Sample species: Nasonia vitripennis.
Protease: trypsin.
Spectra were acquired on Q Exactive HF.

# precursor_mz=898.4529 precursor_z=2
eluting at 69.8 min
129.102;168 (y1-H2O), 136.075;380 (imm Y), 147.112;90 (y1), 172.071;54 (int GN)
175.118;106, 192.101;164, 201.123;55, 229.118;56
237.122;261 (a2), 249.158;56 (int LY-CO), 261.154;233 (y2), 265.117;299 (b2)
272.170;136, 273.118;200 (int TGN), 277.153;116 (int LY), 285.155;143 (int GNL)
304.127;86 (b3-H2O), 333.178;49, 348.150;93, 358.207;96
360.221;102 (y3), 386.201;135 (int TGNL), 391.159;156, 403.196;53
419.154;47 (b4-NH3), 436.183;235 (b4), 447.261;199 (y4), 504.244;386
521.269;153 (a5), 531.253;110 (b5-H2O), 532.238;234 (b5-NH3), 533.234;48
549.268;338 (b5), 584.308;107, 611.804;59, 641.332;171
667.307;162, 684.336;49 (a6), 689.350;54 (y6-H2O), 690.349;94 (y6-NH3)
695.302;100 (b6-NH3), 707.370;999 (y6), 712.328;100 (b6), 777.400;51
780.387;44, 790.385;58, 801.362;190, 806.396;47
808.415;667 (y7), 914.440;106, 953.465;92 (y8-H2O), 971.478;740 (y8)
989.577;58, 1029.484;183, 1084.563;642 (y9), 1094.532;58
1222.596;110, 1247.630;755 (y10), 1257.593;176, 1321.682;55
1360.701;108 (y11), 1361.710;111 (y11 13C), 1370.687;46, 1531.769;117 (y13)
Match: YTGNLYLYTPYSVNK [high, 99%]
Modifications: none
Precursor error: +4.7 ppm
Intensity explained: 73%
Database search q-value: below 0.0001
Organism: Nasonia vitripennis
Measured neutral mass: 1794.891 Da
Residues the ladder does not order: Y1-T2, G3-N4, P10-Y11